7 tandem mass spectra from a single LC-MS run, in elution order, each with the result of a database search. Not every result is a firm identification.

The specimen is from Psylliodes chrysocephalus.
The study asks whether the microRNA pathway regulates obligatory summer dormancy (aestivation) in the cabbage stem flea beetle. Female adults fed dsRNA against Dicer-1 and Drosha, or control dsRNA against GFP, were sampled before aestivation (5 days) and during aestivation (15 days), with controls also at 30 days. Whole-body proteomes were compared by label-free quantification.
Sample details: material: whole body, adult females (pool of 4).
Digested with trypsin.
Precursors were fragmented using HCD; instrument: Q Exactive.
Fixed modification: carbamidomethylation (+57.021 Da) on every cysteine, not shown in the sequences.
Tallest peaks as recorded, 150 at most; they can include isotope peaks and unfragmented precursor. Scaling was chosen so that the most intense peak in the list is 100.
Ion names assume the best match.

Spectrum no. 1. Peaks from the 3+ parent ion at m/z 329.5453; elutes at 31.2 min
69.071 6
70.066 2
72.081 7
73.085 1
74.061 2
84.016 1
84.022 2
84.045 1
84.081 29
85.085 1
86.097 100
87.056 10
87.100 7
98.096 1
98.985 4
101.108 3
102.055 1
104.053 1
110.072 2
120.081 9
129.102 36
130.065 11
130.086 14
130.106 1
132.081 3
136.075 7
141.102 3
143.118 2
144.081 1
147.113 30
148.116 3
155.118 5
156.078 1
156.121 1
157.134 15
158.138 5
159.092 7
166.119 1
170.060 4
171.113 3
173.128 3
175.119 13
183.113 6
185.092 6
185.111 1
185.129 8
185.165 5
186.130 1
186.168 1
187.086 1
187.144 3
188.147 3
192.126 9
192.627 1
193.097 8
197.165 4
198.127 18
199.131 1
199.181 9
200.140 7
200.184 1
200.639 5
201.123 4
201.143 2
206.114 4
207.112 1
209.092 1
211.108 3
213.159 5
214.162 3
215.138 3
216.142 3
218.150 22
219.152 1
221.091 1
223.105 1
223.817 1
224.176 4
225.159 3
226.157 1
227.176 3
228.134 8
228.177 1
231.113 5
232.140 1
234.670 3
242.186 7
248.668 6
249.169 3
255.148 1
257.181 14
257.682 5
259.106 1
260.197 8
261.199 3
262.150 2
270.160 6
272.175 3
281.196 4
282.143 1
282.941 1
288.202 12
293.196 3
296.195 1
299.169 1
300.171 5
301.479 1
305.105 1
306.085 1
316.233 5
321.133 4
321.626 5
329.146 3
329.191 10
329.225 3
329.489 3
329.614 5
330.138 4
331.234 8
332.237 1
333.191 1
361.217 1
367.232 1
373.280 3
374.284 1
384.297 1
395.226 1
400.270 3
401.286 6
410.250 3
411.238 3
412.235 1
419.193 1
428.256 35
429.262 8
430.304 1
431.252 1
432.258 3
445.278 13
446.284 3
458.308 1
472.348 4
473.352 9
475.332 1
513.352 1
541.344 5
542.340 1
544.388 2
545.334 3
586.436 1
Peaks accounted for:
147.11 → y1 +K
74.06 → y1²⁺
218.15 → y2 +A
331.23 → y3 +L
166.12 → y3²⁺
445.28 → y4 +N
242.19 → b2 +KL
541.34 → b4 +WI
129.10 → y1-H2O
130.09 → y1-NH3
200.14 → y2-H2O
201.12 → y2-NH3
224.18 → b2-H2O
225.16 → b2-NH3
410.25 → b3-H2O
411.24 → b3-NH3
101.11 → a1
400.27 → a3
513.35 → a4
299.17 → int NLA
84.08 → imm K-NH3
86.10 → imm L/I
87.06 → imm N
159.09 → imm W
85.09 → imm K-NH3 13C
87.10 → imm L/I 13C
130.11 → y1-H2O 13C
148.12 → y1 13C
219.15 → y2 13C
332.24 → y3 13C
446.28 → y4 13C
Likeliest peptide: KLWINLAK selected as M+1
Conf.: firm, 98%

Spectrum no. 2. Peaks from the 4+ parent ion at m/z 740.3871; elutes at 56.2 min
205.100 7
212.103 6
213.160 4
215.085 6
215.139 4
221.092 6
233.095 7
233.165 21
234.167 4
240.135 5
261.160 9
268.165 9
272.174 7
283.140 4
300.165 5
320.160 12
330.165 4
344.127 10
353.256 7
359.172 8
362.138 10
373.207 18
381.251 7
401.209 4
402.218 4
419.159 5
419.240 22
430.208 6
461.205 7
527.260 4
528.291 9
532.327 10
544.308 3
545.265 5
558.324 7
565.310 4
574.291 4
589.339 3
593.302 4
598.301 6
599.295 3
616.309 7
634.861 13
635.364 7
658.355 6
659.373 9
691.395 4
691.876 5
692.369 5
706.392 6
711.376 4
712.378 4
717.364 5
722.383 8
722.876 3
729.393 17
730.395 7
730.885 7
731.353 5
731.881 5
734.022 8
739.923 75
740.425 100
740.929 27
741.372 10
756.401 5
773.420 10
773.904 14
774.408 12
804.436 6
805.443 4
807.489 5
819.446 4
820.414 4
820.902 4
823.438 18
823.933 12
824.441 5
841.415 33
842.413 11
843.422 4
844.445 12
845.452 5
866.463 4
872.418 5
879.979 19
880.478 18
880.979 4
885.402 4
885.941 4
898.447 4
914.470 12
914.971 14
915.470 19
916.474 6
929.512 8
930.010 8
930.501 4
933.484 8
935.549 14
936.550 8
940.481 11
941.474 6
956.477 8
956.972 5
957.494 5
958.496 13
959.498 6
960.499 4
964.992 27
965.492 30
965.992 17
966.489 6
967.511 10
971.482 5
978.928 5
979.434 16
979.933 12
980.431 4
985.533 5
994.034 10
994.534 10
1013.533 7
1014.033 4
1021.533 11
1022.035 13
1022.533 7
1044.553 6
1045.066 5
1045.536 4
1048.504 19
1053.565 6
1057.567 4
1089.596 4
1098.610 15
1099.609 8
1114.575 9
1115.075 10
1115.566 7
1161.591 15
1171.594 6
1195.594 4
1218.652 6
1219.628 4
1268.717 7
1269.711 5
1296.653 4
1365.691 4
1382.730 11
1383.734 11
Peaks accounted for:
373.21 → y3 +PEK
558.32 → y5 +GK
659.37 → y6 +T
773.42 → y7 +N
958.50 → y9 +NA
1057.57 → y10 +V
1382.73 → y13 +PEV
914.47 → y17²⁺
964.99 → y18²⁺ +T
1021.53 → y19²⁺ +I
1114.58 → y20²⁺ +W
283.14 → b3 +APN
430.21 → b4 +F
616.31 → b6 +SV
729.39 → b7 +I
915.47 → b8 +W
940.48 → y9-H2O
1365.69 → y13-NH3
956.48 → y18-NH3²⁺
598.30 → b6-H2O
711.38 → b7-H2O
898.45 → b8-NH3
359.17 → int PNF
419.16 → int TGME
658.36 → int PNFSVI
712.38 → b7-H2O 13C
730.40 → b7 13C
914.97 → y17²⁺ 13C
916.47 → b8 13C
956.97 → y18-NH3²⁺ 13C
959.50 → y9 13C
960.50 → y9 13C2
965.49 → y18²⁺ 13C
965.99 → y18²⁺ 13C2
966.49 → y18²⁺ 13C3
1022.04 → y19²⁺ 13C
1022.53 → y19²⁺ 13C2
1115.08 → y20²⁺ 13C
1383.73 → y13 13C
Likeliest peptide: APNFSVIWITGMEKPEVVNANTGKPEK selected as M+2
Conf.: firm, 99%

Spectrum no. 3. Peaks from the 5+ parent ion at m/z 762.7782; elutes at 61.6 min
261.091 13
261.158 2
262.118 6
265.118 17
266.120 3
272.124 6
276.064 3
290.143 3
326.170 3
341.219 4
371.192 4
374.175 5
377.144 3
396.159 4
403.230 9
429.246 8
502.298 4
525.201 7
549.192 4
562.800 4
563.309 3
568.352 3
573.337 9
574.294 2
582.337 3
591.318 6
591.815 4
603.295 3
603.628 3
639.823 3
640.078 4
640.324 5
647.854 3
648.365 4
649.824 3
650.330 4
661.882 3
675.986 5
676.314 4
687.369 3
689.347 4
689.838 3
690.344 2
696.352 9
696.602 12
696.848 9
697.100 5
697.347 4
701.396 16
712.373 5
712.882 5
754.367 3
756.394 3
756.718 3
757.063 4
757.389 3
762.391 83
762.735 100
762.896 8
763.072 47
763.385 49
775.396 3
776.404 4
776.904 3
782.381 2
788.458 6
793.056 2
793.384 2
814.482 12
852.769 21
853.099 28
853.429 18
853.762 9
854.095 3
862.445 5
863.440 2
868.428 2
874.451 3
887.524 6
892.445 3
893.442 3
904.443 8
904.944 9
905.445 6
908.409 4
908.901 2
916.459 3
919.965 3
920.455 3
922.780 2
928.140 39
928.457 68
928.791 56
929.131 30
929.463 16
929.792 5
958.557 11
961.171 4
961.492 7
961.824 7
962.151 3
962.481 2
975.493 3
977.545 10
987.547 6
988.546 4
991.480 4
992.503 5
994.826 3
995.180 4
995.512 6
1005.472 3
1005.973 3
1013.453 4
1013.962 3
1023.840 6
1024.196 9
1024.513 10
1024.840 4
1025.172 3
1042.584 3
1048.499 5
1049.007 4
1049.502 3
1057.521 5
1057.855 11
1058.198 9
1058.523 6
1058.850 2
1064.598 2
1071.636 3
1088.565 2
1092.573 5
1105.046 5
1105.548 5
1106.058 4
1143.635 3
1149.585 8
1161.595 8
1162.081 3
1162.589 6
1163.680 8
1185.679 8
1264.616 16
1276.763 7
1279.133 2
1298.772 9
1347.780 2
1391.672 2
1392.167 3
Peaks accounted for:
689.35 → y11²⁺
782.38 → y13²⁺ +AD
904.44 → y15²⁺ +PF
603.30 → y15³⁺
1048.50 → y17²⁺ +CK
1105.05 → y18²⁺ +I
1161.60 → y19²⁺ +L
852.77 → y21³⁺ +PH
1391.67 → y23²⁺ +PE
928.14 → y23³⁺
961.17 → y24³⁺ +V
994.83 → y25³⁺ +T
1023.84 → y26³⁺ +S
1057.52 → y27³⁺ +T
265.12 → b2 +TY
396.16 → b3 +M
525.20 → b4 +E
1149.59 → b20-H2O²⁺
326.17 → int VPE
374.18 → int MEI
574.29 → int PEPHL
266.12 → b2 13C
603.63 → y15³⁺ 13C
853.10 → y21³⁺ 13C
853.43 → y21³⁺ 13C2
853.76 → y21³⁺ 13C3
904.94 → y15²⁺ 13C
905.45 → y15²⁺ 13C2
1049.01 → y17²⁺ 13C
1049.50 → y17²⁺ 13C2
1057.86 → y27³⁺ 13C
1058.20 → y27³⁺ 13C2
1058.52 → y27³⁺ 13C3
1105.55 → y18²⁺ 13C
1106.06 → y18²⁺ 13C2
1392.17 → y23²⁺ 13C
Likeliest peptide: TYMEITSTVPEPHLICKPFADAEEIYRPMVNR selected as M+2
Conf.: good, 90%

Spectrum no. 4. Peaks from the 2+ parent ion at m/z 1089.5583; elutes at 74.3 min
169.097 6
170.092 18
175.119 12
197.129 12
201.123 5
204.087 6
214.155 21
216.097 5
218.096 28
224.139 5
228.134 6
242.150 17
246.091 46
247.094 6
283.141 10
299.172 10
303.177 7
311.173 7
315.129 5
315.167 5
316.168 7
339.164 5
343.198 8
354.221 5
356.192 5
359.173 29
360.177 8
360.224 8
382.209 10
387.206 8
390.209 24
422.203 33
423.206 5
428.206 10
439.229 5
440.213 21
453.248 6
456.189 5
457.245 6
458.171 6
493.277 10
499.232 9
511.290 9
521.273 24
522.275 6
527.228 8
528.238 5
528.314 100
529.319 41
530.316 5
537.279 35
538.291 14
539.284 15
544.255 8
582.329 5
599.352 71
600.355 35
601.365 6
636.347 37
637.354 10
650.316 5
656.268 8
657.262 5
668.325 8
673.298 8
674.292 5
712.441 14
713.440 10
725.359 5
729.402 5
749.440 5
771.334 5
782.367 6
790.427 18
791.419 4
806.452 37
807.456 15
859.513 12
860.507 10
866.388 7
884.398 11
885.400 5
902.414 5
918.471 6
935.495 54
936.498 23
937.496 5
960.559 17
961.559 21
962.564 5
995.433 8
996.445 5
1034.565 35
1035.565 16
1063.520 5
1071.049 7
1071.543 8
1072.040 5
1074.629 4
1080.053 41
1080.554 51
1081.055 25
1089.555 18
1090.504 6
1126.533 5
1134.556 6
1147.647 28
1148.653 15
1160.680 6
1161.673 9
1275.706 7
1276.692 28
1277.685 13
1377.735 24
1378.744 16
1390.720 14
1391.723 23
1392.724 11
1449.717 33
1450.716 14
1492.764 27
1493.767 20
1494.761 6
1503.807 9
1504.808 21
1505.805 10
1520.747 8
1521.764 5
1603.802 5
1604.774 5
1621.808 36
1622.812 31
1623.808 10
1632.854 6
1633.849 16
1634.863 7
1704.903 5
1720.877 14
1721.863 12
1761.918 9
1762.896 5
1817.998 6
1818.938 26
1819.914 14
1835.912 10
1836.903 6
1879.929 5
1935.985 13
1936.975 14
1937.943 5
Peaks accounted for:
175.12 → y1 +R
303.18 → y2 +Q
390.21 → y3 +S
537.28 → y4 +F
636.35 → y5 +V
806.45 → y7 +GI
935.50 → y8 +E
1034.57 → y9 +V
1147.65 → y10 +L
1276.69 → y11 +E
1377.74 → y12 +T
1492.76 → y13 +D
1621.81 → y14 +E
1720.88 → y15 +V
242.15 → b2 +QL
299.17 → b3 +G
356.19 → b4 +G
457.25 → b5 +T
918.47 → y8-NH3
1603.80 → y14-H2O
1604.77 → y14-NH3
224.14 → b2-H2O
339.16 → b4-NH3
439.23 → b5-H2O
440.21 → b5-NH3
539.28 → b6-NH3
668.33 → b7-NH3
782.37 → b8-H2O
884.40 → b9-NH3
1126.53 → b11-NH3
214.16 → a2
1080.05 → precursor-H2O²⁺
216.10 → int GGT
228.13 → int LGG
315.17 → int GGTV
637.35 → y5 13C
807.46 → y7 13C
885.40 → b9-NH3 13C
936.50 → y8 13C
937.50 → y8 13C2
1035.57 → y9 13C
1080.55 → precursor-H2O²⁺ 13C
1081.06 → precursor-H2O²⁺ 13C2
1148.65 → y10 13C
1277.69 → y11 13C
1378.74 → y12 13C
1493.77 → y13 13C
1494.76 → y13 13C2
1622.81 → y14 13C
1623.81 → y14 13C2
Likeliest peptide: QLGGTVEDTELVEGIVFSQR selected as M+1
Conf.: firm, 99%

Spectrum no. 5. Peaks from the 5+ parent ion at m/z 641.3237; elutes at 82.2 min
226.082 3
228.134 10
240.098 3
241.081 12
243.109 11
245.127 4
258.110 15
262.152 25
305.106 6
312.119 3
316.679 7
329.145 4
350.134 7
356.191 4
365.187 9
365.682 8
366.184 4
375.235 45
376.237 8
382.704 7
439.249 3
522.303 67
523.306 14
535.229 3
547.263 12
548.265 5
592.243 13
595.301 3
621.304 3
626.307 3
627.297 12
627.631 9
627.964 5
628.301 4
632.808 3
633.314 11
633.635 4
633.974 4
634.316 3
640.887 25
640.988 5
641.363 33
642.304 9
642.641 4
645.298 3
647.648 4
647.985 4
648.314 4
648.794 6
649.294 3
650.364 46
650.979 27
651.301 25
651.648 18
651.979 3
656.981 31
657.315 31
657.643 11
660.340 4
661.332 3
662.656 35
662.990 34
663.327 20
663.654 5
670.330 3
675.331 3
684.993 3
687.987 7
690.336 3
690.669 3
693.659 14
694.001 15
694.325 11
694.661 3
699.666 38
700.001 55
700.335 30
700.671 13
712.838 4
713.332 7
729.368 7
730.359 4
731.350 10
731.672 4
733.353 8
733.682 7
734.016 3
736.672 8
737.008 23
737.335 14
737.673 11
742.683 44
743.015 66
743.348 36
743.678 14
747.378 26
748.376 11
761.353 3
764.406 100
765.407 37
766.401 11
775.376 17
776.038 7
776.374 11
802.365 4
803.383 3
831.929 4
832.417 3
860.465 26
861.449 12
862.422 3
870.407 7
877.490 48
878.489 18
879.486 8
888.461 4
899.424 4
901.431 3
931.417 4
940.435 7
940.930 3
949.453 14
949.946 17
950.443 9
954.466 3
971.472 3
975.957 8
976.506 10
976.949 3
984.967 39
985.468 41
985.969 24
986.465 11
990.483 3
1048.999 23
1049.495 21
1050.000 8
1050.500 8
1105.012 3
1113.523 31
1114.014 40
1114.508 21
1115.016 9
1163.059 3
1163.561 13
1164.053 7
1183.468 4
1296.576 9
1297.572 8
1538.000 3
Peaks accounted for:
262.15 → y2 +SR
375.24 → y3 +L
522.30 → y4 +F
650.36 → y5 +Q
764.41 → y6 +N
382.70 → y6²⁺
877.49 → y7 +I
439.25 → y7²⁺
350.13 → b3 +SDF
802.37 → b7
931.42 → b8 +E
1183.47 → b10 +HD
592.24 → b10²⁺
1296.58 → b11 +I
648.79 → b11²⁺
712.84 → b12²⁺ +K
761.35 → b13²⁺ +P
870.41 → b15²⁺ +AF
949.45 → b17²⁺ +GT
633.31 → b17³⁺
984.97 → b18²⁺ +A
656.98 → b18³⁺
1049.00 → b19²⁺ +Q
699.67 → b19³⁺
1113.52 → b20²⁺ +E
742.68 → b20³⁺
1163.06 → b21²⁺ +V
245.13 → y2-NH3
316.68 → y5-H2O²⁺
747.38 → y6-NH3
860.47 → y7-NH3
831.93 → y15-H2O²⁺
832.42 → y15-NH3²⁺
940.44 → b17-H2O²⁺
975.96 → b18-H2O²⁺
1105.01 → b20-NH3²⁺
228.13 → int IN
240.10 → int QE-H2O
243.11 → int NQ
258.11 → int QE
329.15 → int AQE
356.19 → int INQ
376.24 → y3 13C
523.31 → y4 13C
649.29 → b11²⁺ 13C
657.32 → b18³⁺ 13C
700.00 → b19³⁺ 13C
700.34 → b19³⁺ 13C2
700.67 → b19³⁺ 13C3
743.02 → b20³⁺ 13C
743.35 → b20³⁺ 13C2
743.68 → b20³⁺ 13C3
748.38 → y6-NH3 13C
765.41 → y6 13C
878.49 → y7 13C
879.49 → y7 13C2
940.93 → b17-H2O²⁺ 13C
949.95 → b17²⁺ 13C
950.44 → b17²⁺ 13C2
985.47 → b18²⁺ 13C
985.97 → b18²⁺ 13C2
986.47 → b18²⁺ 13C3
1049.50 → b19²⁺ 13C
1050.00 → b19²⁺ 13C2
1050.50 → b19²⁺ 13C3
1163.56 → b21²⁺ 13C
1164.05 → b21²⁺ 13C2
1297.57 → b11 13C
Likeliest peptide: SDFMHALEHDIKPAFGTAQEVINQFLSR selected as M+1
Conf.: firm, 99%

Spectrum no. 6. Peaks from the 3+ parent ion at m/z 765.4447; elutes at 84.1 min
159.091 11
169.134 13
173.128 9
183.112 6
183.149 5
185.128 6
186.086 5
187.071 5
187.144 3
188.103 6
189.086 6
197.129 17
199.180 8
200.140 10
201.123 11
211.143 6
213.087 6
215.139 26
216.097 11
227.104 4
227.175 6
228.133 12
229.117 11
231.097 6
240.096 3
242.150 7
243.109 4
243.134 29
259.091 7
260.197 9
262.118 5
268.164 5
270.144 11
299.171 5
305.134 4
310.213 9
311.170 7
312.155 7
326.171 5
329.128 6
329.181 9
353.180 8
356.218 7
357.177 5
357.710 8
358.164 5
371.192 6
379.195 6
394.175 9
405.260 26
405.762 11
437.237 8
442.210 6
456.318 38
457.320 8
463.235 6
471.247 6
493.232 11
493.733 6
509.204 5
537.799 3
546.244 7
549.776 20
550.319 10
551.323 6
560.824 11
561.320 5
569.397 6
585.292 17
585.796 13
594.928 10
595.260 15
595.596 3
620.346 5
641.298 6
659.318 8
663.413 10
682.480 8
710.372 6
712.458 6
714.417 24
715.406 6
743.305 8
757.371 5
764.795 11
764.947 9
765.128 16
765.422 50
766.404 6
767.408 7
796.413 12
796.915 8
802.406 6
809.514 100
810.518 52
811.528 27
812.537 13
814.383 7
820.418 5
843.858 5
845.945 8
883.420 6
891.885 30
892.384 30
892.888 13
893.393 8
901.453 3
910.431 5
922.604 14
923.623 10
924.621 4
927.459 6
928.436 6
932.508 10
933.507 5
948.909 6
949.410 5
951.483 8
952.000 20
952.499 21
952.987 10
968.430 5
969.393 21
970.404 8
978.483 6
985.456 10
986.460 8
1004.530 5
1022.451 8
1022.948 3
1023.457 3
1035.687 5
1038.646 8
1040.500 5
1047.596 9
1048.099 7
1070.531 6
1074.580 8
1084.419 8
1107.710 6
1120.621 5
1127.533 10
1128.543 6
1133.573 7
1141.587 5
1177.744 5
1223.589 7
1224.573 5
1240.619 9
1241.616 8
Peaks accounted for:
260.20 → y2 +IK
456.32 → y4 +PV
569.40 → y5 +I
682.48 → y6 +I
1038.65 → y9 +NIE
216.10 → b2 +NT
329.18 → b3 +L
927.46 → b9
1141.59 → b11 +LT
311.17 → b3-H2O
312.16 → b3-NH3
910.43 → b9-NH3
188.10 → a2
457.32 → y4 13C
Likeliest peptide: NTLGELNANLTLNIEIIPVIK selected as M+2
Conf.: fair, 75%
Not ruled out: NTLGELN[Deamidated]ANLTLNIEIIPVIK selected as M+1, speculative, 10%

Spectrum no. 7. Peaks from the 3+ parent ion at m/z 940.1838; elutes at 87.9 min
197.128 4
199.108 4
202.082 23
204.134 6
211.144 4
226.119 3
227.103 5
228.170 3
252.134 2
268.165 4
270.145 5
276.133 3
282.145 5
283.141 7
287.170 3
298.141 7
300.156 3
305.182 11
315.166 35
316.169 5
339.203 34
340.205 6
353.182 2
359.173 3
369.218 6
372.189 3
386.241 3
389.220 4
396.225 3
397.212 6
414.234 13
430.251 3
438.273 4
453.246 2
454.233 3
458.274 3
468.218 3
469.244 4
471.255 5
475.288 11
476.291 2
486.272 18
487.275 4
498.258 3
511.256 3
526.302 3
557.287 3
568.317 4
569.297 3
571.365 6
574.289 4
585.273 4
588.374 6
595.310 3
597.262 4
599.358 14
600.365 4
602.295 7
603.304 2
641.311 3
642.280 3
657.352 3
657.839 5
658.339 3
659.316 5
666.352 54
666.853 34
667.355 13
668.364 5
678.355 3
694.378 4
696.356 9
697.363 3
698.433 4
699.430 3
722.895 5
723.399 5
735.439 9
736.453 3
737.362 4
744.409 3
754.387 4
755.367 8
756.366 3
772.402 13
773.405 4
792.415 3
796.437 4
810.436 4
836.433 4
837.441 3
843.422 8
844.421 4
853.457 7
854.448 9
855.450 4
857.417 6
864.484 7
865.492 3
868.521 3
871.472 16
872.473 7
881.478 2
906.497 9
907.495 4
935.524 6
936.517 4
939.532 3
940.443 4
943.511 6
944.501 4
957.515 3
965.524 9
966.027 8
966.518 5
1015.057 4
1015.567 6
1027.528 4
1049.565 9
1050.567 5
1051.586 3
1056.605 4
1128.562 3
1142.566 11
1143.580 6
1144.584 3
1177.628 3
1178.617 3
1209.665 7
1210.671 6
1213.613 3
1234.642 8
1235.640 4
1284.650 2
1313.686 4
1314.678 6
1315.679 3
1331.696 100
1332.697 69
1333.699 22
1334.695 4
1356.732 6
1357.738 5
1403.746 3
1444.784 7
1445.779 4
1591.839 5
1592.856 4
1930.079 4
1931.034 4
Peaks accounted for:
204.13 → y2 +GK
305.18 → y3 +T
475.29 → y5 +GL
588.37 → y6 +L
735.44 → y7 +F
864.48 → y8 +E
935.52 → y9 +A
1049.57 → y10 +N
1177.63 → y11 +Q
1234.64 → y12 +G
1331.70 → y13 +P
666.35 → y13²⁺
1444.78 → y14 +L
722.90 → y14²⁺
1591.84 → y15 +F
202.08 → b2 +SN
315.17 → b3 +L
414.23 → b4 +V
471.26 → b5 +G
602.30 → b6 +M
659.32 → b7 +G
772.40 → b8 +I
871.47 → b9 +V
1313.69 → y13-H2O
1314.68 → y13-NH3
657.35 → y13-H2O²⁺
657.84 → y13-NH3²⁺
1356.73 → y26-NH3²⁺
298.14 → b3-NH3
396.23 → b4-H2O
397.21 → b4-NH3
453.25 → b5-H2O
454.23 → b5-NH3
585.27 → b6-NH3
641.31 → b7-H2O
754.39 → b8-H2O
853.46 → b9-H2O
854.45 → b9-NH3
287.17 → a3
386.24 → a4
744.41 → a8
211.14 → int LP
268.17 → int LPG
276.13 → int QF
283.14 → int PGQ
359.17 → int GMGI
389.22 → int LQF
468.22 → int PGQNA
486.27 → int QFLP
597.26 → int PGQNAE
316.17 → b3 13C
476.29 → y5 13C
487.28 → int QFLP 13C
658.34 → y13-NH3²⁺ 13C
666.85 → y13²⁺ 13C
667.36 → y13²⁺ 13C2
723.40 → y14²⁺ 13C
773.41 → b8 13C
855.45 → b9-NH3 13C
865.49 → y8 13C
872.47 → b9 13C
1050.57 → y10 13C
1235.64 → y12 13C
1315.68 → y13-NH3 13C
1332.70 → y13 13C
1333.70 → y13 13C2
1334.70 → y13 13C3
1445.78 → y14 13C
Likeliest peptide: SNLVGMGIVP[Oxidation]LQFLPGQNAEFLGLTGK selected as M+2
Conf.: good, 90%